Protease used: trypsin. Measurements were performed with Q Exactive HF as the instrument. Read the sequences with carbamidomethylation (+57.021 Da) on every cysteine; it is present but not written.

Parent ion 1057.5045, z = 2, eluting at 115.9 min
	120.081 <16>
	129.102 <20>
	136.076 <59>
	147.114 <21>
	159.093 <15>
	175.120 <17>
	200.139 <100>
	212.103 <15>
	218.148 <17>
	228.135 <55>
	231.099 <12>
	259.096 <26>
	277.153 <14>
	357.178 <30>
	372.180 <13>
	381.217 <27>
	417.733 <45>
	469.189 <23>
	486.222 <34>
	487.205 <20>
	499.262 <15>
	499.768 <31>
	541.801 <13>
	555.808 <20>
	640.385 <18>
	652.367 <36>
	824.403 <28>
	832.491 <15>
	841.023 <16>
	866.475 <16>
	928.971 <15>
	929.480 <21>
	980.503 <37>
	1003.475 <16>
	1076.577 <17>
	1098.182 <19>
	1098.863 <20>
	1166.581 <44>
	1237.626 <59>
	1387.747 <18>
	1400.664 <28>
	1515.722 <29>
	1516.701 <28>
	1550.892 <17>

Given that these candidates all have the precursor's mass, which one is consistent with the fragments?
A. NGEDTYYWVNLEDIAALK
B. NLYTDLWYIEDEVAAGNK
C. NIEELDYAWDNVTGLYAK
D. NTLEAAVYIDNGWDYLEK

Answer: C
Matched b and y ions: 1 for A, 2 for B, 12 for C and 1 for D.

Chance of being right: 99%
Explained peaks: 129.102 -> y1-H2O | 136.076 -> Imm-Y | 147.114 -> y1 | 159.093 -> Imm-W | 200.139 -> a2 | 218.148 -> y2 | 228.135 -> b2 | 231.099 -> int(EE-CO) | 259.096 -> int(EE) | 357.178 -> b3 | 372.180 -> int(IEE) | 381.217 -> y3 | 469.189 -> b4-NH3 | 486.222 -> b4 | 487.205 -> int(EELD) | 652.367 -> y6 | 980.503 -> y9 | 1166.581 -> y10 | 1237.626 -> y11 | 1400.664 -> y12 | 1515.722 -> y13